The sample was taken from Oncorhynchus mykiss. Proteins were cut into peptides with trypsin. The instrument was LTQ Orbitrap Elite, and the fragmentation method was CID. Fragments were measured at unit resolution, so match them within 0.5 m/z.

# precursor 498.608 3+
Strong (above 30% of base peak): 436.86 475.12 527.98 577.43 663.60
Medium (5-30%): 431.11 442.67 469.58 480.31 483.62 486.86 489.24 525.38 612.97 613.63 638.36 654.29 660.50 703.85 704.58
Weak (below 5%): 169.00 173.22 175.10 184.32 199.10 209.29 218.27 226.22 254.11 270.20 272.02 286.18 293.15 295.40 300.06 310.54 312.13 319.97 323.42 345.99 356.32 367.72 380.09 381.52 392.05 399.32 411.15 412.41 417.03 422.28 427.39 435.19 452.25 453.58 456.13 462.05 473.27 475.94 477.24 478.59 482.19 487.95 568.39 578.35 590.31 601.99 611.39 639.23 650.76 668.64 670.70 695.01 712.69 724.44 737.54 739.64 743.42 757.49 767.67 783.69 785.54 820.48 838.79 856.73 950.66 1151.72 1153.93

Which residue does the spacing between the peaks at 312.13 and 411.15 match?
The observed gap, 99.02, agrees with the residue mass of valine (V), 99.07.

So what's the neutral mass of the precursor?
1492.802 Da, obtained as 3 × (m/z − 1.00728).

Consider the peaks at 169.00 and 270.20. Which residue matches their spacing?
A difference of 101.20 is observed; it matches threonine (T), residue mass 101.05.

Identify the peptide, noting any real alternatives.
APTAVSETVLNVHR
Confidence: 0.99

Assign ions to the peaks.
  169.00 b2
  175.10 y1
  270.20 b3
  312.13 y2
  411.15 y3
  422.28 b5-H2O
  442.67 y12+++
  475.12 y13+++
  525.38 y4
  527.98 y9++
  577.43 y10++
  612.97 y11++
  654.29 y12-H2O++
  660.50 b13++
  663.60 y12++
  703.85 y13-NH3++
  737.54 y6
  757.49 b8

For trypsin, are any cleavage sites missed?
No, none.

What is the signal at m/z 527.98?
You are looking at y9++ at m/z 527.98, which corresponds to the last 9 residues (SETVLNVHR), charge 2+.

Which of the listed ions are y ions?
y1, y2, y3, y4, y6, y9, y10, y11, y12 and y13.